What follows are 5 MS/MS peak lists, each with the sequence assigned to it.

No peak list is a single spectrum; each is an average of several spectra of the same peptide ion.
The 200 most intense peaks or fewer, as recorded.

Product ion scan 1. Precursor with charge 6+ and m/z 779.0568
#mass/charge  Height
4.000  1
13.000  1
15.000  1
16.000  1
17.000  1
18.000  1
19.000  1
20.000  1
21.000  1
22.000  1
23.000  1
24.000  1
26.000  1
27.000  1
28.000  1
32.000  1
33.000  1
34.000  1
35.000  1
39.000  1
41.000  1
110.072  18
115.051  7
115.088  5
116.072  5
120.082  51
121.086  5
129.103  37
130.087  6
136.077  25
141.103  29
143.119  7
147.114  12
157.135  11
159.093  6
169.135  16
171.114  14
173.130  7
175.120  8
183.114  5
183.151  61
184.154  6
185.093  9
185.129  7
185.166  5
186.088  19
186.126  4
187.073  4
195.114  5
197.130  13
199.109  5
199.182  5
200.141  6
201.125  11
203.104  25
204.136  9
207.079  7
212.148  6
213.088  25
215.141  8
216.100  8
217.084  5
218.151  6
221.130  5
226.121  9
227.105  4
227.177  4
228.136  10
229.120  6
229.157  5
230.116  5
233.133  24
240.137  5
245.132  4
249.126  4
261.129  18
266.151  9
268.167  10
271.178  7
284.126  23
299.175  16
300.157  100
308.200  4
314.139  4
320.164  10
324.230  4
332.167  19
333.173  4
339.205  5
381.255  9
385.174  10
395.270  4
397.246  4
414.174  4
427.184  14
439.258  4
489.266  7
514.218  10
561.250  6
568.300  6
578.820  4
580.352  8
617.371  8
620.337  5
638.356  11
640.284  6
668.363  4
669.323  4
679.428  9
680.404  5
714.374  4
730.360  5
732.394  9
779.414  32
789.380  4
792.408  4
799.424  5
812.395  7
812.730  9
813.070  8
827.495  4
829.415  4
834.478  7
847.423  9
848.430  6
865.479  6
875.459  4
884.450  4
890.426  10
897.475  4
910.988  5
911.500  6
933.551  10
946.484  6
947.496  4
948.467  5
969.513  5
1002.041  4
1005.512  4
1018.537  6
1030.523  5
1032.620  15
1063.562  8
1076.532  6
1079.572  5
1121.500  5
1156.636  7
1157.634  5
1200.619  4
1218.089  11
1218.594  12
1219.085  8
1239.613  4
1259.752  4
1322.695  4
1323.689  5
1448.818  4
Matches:
* IGQPLAVSTETFVTPDAEPAPLPAEEIEAEHDASPLVDDKKDQV [fairly high]
Ion assignments: 489.266 y4, 617.371 y5, 732.394 y6, 847.423 y7, 946.484 y8, 1156.636 y10, 578.820 y10++, 948.467 y17++, 1218.089 y22++, 812.395 y22+++, 171.114 b2, 299.175 b3, 580.352 b6, 679.428 b7, 228.136 y2-H2O, 229.120 y2-NH3, 714.374 y6-H2O, 829.415 y7-H2O, 1079.572 b11-H2O, 143.119 a2, 271.178 a3, 110.072 imm H, 120.082 imm F, 121.086 imm F M+1, 812.730 y22+++ M+1, 813.070 y22+++ M+2, 848.430 y7 M+1, 947.496 y8 M+1, 1157.634 y10 M+1, 1218.594 y22++ M+1, 1219.085 y22++ M+2

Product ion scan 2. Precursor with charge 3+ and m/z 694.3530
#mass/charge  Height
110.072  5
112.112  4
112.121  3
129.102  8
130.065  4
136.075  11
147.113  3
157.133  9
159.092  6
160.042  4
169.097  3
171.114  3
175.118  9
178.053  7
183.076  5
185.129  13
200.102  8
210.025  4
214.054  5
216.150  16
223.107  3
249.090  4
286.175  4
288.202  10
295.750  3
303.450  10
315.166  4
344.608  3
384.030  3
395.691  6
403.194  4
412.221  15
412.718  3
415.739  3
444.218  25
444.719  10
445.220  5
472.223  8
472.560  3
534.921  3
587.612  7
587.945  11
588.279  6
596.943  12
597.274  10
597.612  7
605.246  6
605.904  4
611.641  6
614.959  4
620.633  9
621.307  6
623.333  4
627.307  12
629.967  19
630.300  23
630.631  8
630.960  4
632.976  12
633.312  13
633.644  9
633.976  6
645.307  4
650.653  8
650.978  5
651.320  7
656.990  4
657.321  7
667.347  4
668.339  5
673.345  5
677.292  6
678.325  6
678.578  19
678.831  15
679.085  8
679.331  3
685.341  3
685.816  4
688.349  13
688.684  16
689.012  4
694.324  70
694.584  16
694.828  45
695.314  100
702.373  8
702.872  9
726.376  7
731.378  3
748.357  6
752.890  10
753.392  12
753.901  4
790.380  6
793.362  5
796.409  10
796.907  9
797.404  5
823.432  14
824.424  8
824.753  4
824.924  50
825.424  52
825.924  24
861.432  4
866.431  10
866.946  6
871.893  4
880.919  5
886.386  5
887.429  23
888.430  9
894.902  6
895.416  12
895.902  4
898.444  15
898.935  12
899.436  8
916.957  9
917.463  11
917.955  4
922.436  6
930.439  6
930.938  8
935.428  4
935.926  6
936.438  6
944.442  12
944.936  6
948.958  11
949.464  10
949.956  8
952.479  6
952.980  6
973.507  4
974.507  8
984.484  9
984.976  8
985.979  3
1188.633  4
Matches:
* IATM[Oxidation]GSTGTSSTRLHFEIR [high]
Ion assignments: 175.118 y1, 288.202 y2, 623.333 y10++, 702.373 y12++, 752.890 y13++, 796.409 y14++, 824.924 y15++, 898.444 y16++, 948.958 y17++, 632.976 y17+++, 984.484 y18++, 185.129 b2, 286.175 b3, 678.325 b7, 866.431 y16-CH4SO++, 916.957 y17-CH4SO++, 952.479 y18-CH4SO++, 472.223 b5-H2O, 157.133 a2, 688.349 prec-H2O+++, 110.072 imm H, 633.312 y17+++ M+1, 633.644 y17+++ M+2, 633.976 y17+++ M+3, 688.684 prec-H2O+++ M+1, 689.012 prec-H2O+++ M+2, 702.872 y12++ M+1, 753.392 y13++ M+1, 753.901 y13++ M+2, 796.907 y14++ M+1, 797.404 y14++ M+2, 825.424 y15++ M+1, 825.924 y15++ M+2, 866.946 y16-CH4SO++ M+1, 898.935 y16++ M+1, 899.436 y16++ M+2, 917.463 y17-CH4SO++ M+1, 917.955 y17-CH4SO++ M+2, 949.464 y17++ M+1, 949.956 y17++ M+2, 952.980 y18-CH4SO++ M+1, 984.976 y18++ M+1

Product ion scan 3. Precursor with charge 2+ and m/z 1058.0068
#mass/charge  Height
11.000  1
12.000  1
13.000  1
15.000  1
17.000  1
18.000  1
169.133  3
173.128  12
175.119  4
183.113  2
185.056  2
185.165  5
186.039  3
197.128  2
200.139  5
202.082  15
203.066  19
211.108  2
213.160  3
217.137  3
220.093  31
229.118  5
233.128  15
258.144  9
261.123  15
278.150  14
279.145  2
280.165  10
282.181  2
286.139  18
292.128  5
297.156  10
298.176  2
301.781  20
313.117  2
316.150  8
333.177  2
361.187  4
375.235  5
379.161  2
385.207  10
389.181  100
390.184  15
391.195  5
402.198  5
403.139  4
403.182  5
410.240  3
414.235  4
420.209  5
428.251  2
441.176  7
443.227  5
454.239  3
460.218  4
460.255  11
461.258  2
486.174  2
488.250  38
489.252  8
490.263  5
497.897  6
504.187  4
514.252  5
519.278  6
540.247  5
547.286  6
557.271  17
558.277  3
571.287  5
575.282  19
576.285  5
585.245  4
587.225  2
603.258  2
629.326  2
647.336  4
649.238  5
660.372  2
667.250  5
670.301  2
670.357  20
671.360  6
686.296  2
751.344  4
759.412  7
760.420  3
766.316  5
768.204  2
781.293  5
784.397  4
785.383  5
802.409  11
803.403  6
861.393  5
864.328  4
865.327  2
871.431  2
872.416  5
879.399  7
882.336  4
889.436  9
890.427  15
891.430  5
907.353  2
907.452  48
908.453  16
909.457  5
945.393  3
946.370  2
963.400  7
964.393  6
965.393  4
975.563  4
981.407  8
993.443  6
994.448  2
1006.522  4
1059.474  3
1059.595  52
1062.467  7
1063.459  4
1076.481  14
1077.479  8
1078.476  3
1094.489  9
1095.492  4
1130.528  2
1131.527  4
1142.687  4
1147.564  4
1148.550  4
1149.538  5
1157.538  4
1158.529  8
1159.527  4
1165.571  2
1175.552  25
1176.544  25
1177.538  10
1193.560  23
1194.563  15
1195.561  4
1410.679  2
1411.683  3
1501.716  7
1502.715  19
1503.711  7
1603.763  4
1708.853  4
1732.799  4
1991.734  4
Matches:
* IVGGYTC[Carbamidomethyl]AAN[Deamidated]SIPYQVSLNS [fairly high]
Ion assignments: 220.093 y2, 333.177 y3, 420.209 y4, 519.278 y5, 647.336 y6, 907.452 y8, 213.160 b2, 490.263 b5, 751.344 b7, 202.082 y2-H2O, 203.066 y2-NH3, 316.150 y3-NH3, 402.198 y4-H2O, 403.182 y4-NH3, 629.326 y6-H2O, 889.436 y8-H2O, 890.427 y8-NH3, 185.165 a2, 280.165 int. SIP-H2O, 298.176 int. SIP, 379.161 int. GGYT, 389.181 int. PYQ, 391.195 int. YQV, 414.235 int. VSLN, 428.251 int. QVSL, 488.250 int. PYQV, 575.282 int. PYQVS, 390.184 int. PYQ M+1, 489.252 int. PYQV M+1, 576.285 int. PYQVS M+1, 891.430 y8-NH3 M+1, 908.453 y8 M+1, 909.457 y8 M+2

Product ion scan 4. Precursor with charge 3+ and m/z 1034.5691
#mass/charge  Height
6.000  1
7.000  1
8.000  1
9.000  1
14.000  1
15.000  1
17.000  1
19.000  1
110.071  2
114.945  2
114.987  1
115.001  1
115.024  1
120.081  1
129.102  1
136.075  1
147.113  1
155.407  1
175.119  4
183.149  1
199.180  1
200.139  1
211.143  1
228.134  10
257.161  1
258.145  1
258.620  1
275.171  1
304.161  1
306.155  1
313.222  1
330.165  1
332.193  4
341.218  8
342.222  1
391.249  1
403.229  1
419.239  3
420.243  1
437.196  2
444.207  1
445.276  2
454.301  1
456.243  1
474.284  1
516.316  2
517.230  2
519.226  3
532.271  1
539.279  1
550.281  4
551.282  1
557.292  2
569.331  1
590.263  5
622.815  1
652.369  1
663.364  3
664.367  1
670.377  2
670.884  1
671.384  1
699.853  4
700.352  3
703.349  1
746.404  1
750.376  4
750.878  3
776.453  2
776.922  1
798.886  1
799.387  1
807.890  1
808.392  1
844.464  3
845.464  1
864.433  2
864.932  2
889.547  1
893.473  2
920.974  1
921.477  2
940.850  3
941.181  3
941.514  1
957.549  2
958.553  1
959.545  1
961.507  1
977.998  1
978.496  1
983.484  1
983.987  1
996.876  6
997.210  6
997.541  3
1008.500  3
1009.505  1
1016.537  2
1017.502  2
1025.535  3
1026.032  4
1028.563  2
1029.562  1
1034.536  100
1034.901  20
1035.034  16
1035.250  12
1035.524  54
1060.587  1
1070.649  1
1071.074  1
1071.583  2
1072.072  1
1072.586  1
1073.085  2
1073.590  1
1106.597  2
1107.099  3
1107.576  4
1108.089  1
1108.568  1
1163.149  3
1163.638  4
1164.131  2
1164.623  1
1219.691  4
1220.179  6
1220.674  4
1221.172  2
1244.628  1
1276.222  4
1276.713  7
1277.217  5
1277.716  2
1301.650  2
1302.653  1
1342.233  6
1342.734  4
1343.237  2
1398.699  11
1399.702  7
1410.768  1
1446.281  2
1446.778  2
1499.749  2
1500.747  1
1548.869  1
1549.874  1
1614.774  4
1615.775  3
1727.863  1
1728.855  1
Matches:
* IPAHMIIIASHRPDITTYLLGSN[Deamidated]AAAVVR [fairly high]
* IPAHMIIIASHR[Deamidated]PDITTYLLGSNAAAVVR [very low]
The doubt is over which residue is modified.
Ion assignments for the first candidate: 175.119 y1, 1549.874 y15, 959.545 y18++, 1107.099 y21++, 1163.638 y22++, 1220.179 y23++, 1276.713 y24++, 1342.233 y25++, 1410.768 y26++, 940.850 y26+++, 1446.281 y27++, 996.876 y28+++, 211.143 b2, 419.239 b4, 550.281 b5, 663.364 b6, 332.193 b6++, 776.453 b7, 889.547 b8, 445.276 b8++, 776.922 b14++, 257.161 y2-NH3, 569.331 y6-NH3, 532.271 b5-H2O, 183.149 a2, 391.249 a4, 1028.563 prec-H2O+++, 258.145 int. LGS, 306.155 int. PAH, 330.165 int. DIT, 341.218 int. AAVV, 437.196 int. PAHM, 110.071 imm H, 136.075 imm Y, 342.222 int. AAVV M+1, 420.243 b4 M+1, 551.282 b5 M+1, 664.367 b6 M+1, 941.181 y26+++ M+1, 941.514 y26+++ M+2, 997.210 y28+++ M+1, 997.541 y28+++ M+2, 1164.131 y22++ M+1, 1164.623 y22++ M+2, 1220.674 y23++ M+1, 1221.172 y23++ M+2, 1277.217 y24++ M+1, 1277.716 y24++ M+2, 1342.734 y25++ M+1, 1343.237 y25++ M+2, 1446.778 y27++ M+1

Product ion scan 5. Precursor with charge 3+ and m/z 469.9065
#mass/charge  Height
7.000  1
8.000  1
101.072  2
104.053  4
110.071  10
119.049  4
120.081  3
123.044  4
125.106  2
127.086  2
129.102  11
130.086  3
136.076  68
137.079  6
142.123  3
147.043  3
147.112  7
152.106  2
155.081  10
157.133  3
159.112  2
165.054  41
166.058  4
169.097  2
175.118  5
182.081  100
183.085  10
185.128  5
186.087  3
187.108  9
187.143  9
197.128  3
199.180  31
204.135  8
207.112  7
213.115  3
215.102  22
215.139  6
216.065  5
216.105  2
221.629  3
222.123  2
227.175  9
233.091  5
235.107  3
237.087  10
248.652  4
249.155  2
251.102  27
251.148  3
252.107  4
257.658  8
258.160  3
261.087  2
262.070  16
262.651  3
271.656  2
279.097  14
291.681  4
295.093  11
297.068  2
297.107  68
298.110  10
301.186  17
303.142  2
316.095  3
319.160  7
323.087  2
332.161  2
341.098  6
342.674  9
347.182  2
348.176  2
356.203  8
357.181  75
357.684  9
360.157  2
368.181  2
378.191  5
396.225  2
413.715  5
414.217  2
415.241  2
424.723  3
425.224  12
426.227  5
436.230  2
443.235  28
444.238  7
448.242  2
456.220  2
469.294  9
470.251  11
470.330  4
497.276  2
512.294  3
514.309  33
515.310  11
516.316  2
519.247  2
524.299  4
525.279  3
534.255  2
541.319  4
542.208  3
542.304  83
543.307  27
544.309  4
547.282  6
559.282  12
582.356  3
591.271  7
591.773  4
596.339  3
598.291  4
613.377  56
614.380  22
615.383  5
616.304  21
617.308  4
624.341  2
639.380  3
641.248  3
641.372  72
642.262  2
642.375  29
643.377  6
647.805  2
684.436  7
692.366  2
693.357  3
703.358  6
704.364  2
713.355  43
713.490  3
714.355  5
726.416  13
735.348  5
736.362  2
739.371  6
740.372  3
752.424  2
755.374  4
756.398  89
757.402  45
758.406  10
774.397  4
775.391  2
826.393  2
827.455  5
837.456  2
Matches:
* IIDSMIHAAHN[Deamidated]GK [fairly high]
Ion assignments: 147.112 y1, 204.135 y2, 319.160 y3, 456.220 y4, 598.291 y6, 735.348 y7, 368.181 y7++, 424.723 y8++, 591.271 y11++, 647.805 y12++, 227.175 b2, 129.102 y1-H2O, 130.086 y1-NH3, 187.108 y2-NH3, 199.180 a2, 704.364 prec++, 104.053 imm M, 110.071 imm H, 591.773 y11++ M+1, 736.362 y7 M+1

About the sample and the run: The analysed material came from Escherichia coli. The experiment used HCD for fragmentation.